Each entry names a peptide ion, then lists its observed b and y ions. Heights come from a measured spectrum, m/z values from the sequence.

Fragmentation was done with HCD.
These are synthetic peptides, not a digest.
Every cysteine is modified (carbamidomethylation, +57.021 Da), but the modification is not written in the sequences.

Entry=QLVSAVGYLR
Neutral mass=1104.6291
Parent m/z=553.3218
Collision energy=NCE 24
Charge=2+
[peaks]
(175.119, 3%) y1
(242.150, 38%) b2
(288.203, 7%) y2
(304.182, 2%) y5 2+
(341.218, 23%) b3
(383.216, 7%) y7 2+
(428.250, 3%) b4
(432.751, 8%) y8 2+
(451.266, 7%) y3
(499.287, 3%) b5
(508.288, 79%) y4
(598.356, 3%) b6
(607.356, 52%) y5
(678.393, 32%) y6
(765.425, 100%) y7
(864.494, 81%) y8
(977.578, 5%) y9

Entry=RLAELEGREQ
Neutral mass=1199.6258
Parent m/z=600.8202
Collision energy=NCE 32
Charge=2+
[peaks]
(147.076, 19%) y1
(270.192, 9%) b2
(276.119, 8%) y2
(463.264, 63%) b8 2+
(470.272, 52%) b4
(489.242, 76%) y4
(527.786, 78%) b9 2+
(583.356, 26%) b5
(618.284, 19%) y5
(712.399, 100%) b6
(731.368, 40%) y6
(769.420, 21%) b7
(860.411, 11%) y7
(931.448, 59%) y8
(1044.532, 47%) y9

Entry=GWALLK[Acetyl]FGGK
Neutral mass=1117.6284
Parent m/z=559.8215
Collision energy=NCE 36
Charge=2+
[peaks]
(147.113, 5%) y1
(204.134, 8%) y2
(244.108, 100%) b2
(261.156, 28%) y3
(315.145, 43%) b3
(346.211, 3%) y6 2+
(408.224, 66%) y4
(428.229, 5%) b4
(578.330, 57%) y5
(691.414, 58%) y6
(804.498, 40%) y7
(875.535, 60%) y8

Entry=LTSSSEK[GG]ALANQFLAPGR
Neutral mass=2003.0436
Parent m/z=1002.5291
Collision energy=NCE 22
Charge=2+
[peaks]
(329.193, 100%) y3
(400.230, 42%) y4
(513.314, 11%) y5
(660.383, 9%) y6
(788.441, 7%) y7
(808.431, 5%) y14 2+
(847.416, 13%) b7
(895.463, 19%) y16 2+
(902.484, 21%) y8
(918.453, 14%) b8
(945.987, 11%) y17 2+
(973.521, 34%) y9
(1031.537, 26%) b9
(1086.605, 20%) y10
(1102.574, 15%) b10
(1157.643, 18%) y11
(1399.781, 6%) y12
(1491.744, 9%) b13
(1604.828, 19%) b14
(1675.865, 42%) b15

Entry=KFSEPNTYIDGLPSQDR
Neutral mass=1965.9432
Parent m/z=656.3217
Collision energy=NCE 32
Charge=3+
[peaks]
(175.119, 11%) y1
(290.146, 1%) y2
(301.648, 24%) y5 2+
(402.698, 6%) b7 2+
(418.204, 3%) y3
(492.245, 6%) b4
(505.237, 12%) y4
(589.298, 3%) b5
(598.285, 1%) b10 2+
(602.289, 100%) y5
(703.341, 5%) b6
(715.373, 4%) y6
(772.395, 20%) y7
(804.389, 14%) b7
(887.422, 26%) y8
(967.452, 15%) b8
(1000.506, 10%) y9
(1080.536, 3%) b9
(1195.563, 2%) b10
(1252.584, 10%) b11
(1365.668, 2%) b12

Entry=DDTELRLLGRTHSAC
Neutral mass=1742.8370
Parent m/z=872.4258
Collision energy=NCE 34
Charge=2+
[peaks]
(179.048, 14%) y1
(231.061, 7%) b2
(332.109, 7%) b3
(461.151, 7%) b4
(474.177, 10%) y4
(575.224, 7%) y5
(585.812, 3%) y10 2+
(642.354, 48%) y11 2+
(704.371, 3%) b12 2+
(731.325, 3%) y6
(747.887, 7%) b13 2+
(757.399, 100%) y13 2+
(783.405, 10%) b14 2+
(788.347, 14%) y7
(814.912, 48%) y14 2+
(901.431, 10%) y8
(956.505, 3%) b8
(1014.515, 17%) y9

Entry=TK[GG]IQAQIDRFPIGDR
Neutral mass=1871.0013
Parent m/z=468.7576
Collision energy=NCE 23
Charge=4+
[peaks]
(175.119, 3%) y1
(279.156, 2%) y5 2+
(293.171, 7%) b4 2+
(328.690, 12%) b5 2+
(344.193, 9%) b2
(347.167, 18%) y3
(363.533, 2%) y9 3+
(390.219, 1%) b9 3+
(392.719, 7%) b6 2+
(406.219, 2%) y10 3+
(429.898, 3%) y11 3+
(430.741, 4%) y7 2+
(439.242, 2%) b10 3+
(449.261, 1%) b7 2+
(457.277, 7%) b3
(460.251, 7%) y4
(488.254, 38%) y8 2+
(510.279, 6%) y13 3+
(544.796, 100%) y9 2+
(557.304, 4%) y5
(584.825, 3%) b9 2+
(585.336, 17%) b4
(590.992, 2%) y14 3+
(608.825, 36%) y10 2+
(644.344, 32%) y11 2+
(656.373, 12%) b5
(658.359, 18%) b10 2+
(706.886, 2%) b11 2+
(708.373, 3%) y12 2+
(764.915, 1%) y13 2+
(784.431, 7%) b6

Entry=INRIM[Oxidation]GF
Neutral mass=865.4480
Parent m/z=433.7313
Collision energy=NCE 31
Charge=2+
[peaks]
(166.086, 50%) y1
(223.108, 28%) y2
(228.134, 6%) b2
(370.143, 10%) y3
(384.235, 41%) b3
(483.227, 2%) y4
(497.319, 17%) b4
(639.328, 21%) y5
(644.355, 26%) b5
(701.376, 13%) b6
(753.371, 100%) y6

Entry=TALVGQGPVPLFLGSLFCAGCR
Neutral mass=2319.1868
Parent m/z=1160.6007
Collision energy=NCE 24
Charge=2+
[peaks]
(173.092, 7%) b2
(175.119, 3%) y1
(286.176, 22%) b3
(385.245, 11%) b4
(392.171, 7%) y3
(442.266, 5%) b5
(463.208, 5%) y4
(570.325, 10%) b6
(623.239, 13%) y5
(627.346, 12%) b7
(749.371, 12%) y13 2+
(770.307, 11%) y6
(823.467, 23%) b9
(847.431, 3%) y15 2+
(875.942, 10%) y16 2+
(883.391, 2%) y7
(939.971, 8%) y17 2+
(968.482, 19%) y18 2+
(970.423, 5%) y8
(1018.016, 12%) y19 2+
(1027.445, 33%) y9
(1033.604, 6%) b11
(1074.558, 9%) y20 2+
(1140.529, 17%) y10
(1180.672, 2%) b12
(1287.597, 22%) y11
(1293.757, 5%) b13
(1400.681, 2%) y12
(1497.734, 100%) y13
(1693.855, 31%) y15
(1750.877, 37%) y16
(1935.957, 11%) y18